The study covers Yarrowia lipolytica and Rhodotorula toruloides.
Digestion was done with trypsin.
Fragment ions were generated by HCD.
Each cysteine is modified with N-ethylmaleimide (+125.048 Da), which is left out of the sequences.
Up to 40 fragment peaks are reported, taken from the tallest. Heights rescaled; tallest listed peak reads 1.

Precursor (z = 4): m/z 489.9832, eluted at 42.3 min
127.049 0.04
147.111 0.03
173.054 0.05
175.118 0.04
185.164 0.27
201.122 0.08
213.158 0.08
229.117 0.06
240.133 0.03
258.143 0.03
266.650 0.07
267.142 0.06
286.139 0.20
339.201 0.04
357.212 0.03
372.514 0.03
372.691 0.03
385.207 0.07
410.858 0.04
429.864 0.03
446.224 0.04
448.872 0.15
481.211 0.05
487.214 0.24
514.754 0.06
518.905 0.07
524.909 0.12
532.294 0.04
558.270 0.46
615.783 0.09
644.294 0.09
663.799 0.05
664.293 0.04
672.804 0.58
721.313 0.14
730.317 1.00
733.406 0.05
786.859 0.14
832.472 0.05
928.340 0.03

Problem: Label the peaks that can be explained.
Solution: 730.317: y13 2+, 672.804: y12 2+, 558.270: y9 2+, 185.164: int(IV-CO), 487.214: y13 3+, 286.139: b3, 448.872: y12 3+, 786.859: y14 2+, 721.313: y13-H2O 2+, 524.909: y14 3+, 615.783: y10 2+, 644.294: y11 2+, 213.158: int(IV), 201.122: int(DI-CO), 385.207: b4, 266.650: y4 2+, 229.117: int(DI), 514.754: y8 2+, 663.799: y12-H2O 2+, 173.054: b2, 532.294: y4, 446.224: y7 2+, 664.293: y12-NH3 2+, 175.118: y1, 410.858: y10 3+, 429.864: y11 3+, 372.514: y9 3+, 372.691: y6 2+, 258.143: a3, 357.212: a4

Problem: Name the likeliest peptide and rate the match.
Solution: GDIVIDGGN[Deamidated]SHFPDSNRR
Confidence: 99%
Runners-up: nothing close

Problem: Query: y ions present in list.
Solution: y1, y4, y6, y7, y8, y9, y10, y11, y12, y13 and y14.

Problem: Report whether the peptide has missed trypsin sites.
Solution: The missed-cleavage count is 1, with no cut after R17.

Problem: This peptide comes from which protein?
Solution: 6-phosphogluconate dehydrogenase, decarboxylating (AAT19DRAFT_15167, A0A2T0A6H7, Rhodotorula toruloides), residues 97 to 114 (shared; other genes: 2).

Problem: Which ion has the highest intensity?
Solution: m/z 730.317 is y13 2+: the last 13 residues (DGGNSHFPDSNRR), charge 2+.